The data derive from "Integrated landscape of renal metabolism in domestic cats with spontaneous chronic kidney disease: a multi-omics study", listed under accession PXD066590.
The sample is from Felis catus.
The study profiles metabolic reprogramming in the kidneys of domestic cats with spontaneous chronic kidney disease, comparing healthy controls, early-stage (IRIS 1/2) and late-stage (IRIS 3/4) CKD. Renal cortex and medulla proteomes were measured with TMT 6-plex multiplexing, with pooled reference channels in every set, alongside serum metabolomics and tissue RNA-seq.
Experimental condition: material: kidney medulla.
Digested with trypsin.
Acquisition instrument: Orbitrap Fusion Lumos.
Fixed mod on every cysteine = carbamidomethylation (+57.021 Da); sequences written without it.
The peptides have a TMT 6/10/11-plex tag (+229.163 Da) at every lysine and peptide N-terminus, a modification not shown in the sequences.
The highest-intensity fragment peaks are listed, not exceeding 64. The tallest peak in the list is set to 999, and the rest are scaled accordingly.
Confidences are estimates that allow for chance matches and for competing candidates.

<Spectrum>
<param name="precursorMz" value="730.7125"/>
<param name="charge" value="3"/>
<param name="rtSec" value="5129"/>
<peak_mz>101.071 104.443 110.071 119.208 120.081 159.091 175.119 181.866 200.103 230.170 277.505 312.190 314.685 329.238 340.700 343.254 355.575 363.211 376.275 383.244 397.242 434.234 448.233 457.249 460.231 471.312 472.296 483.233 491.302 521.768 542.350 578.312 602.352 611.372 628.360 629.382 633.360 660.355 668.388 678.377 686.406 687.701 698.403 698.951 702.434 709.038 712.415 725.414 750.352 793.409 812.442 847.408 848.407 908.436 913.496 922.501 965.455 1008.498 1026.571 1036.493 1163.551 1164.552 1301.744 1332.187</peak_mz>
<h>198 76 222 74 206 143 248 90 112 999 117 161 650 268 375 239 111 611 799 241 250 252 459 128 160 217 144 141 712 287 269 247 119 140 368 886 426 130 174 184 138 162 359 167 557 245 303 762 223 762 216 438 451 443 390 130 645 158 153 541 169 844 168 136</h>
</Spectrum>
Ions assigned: 376.275 (y1+ +K); 491.302 (y2+ +D); 628.360 (y3+ +H); 314.685 (y3++); 725.414 (y4+ +P); 363.211 (y4++); 812.442 (y5+ +S); 913.496 (y6+ +T); 457.249 (y6++); 1026.571 (y7+ +I); 329.238 (b1+ +V); 678.377 (b3+ +YW); 793.409 (b4+ +D); 908.436 (b5+ +N(+0.98)); 965.455 (b6+ +G); 1036.493 (b7+ +A); 1164.552 (b8+ +Q); 1008.498 (a7+); 200.103 (int(AQ)); 101.071 (imm Q); 110.071 (imm H); 159.091 (imm W); 230.170 (tag ion)
Proposed peptides:
1. VYWDN(+0.98)GAQITSPHDK: 99%
Modified residues: deamidation on N5; Elemental formula: C93[13C]8H150N22[15N]2O30; Share of listed intensity explained: 51%; Cleavages seen: 13 of 14; Species: Felis catus; Residues the ladder does not order: Y2-W3